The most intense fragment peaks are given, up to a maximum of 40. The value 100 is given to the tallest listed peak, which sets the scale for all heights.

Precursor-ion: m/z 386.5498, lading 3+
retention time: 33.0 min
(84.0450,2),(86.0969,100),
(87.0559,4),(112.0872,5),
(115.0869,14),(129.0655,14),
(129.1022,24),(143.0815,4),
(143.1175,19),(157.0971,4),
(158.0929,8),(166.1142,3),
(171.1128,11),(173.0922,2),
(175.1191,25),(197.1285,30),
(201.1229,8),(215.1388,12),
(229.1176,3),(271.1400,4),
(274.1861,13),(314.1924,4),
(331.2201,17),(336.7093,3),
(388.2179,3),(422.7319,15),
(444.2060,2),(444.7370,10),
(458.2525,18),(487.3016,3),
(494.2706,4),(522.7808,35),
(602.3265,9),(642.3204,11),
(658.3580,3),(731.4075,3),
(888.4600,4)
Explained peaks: y1 at 175.1191; y2 at 331.2201; y2 2+ at 166.1142; y8 at 888.4600; y8 2+ at 444.7370; y9 2+ at 494.2706; y10 2+ at 522.7808; b2 at 171.1128; y1-NH3 at 158.0929; y2-NH3 at 314.1924; a2 at 143.1175; internal AG at 129.0655; internal GV-CO at 129.1022; internal GV at 157.0971; internal SL at 201.1229; internal LD at 229.1176; internal GVN at 271.1400; Imm-L/I at 86.0969; Imm-N at 87.0559; Imm-R-NH3 at 112.0872
Candidate peptides:
* IGVNAGSLDRR: 0.95
Precursor mass error: -3.2 ppm
Explained intensity: 67%
Backbone bonds with an ion: 5 of 10
Measured neutral mass: 1156.628 Da

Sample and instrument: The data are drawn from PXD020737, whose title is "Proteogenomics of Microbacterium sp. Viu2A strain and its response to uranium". Taxon: Microbacterium sp. Sample details: strain: Viu2A. Proteolysis: trypsin. Acquisition instrument: Q Exactive HF.